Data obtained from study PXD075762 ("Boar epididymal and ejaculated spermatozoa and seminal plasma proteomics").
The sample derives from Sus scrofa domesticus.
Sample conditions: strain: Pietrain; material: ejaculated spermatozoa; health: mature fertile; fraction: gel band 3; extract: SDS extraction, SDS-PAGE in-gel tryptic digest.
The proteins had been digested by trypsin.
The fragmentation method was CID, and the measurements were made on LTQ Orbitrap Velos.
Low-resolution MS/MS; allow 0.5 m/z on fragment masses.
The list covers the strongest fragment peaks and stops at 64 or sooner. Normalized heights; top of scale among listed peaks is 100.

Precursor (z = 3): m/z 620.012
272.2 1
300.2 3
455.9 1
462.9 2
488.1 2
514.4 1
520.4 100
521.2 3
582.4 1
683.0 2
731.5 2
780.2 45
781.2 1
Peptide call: LWPPPSQKPPAVPAASSK (0.60)
Fragment assignments:
462.9 y10++
731.5 y15++
488.1 y15+++
780.2 y16++
520.4 y16+++
300.2 b2+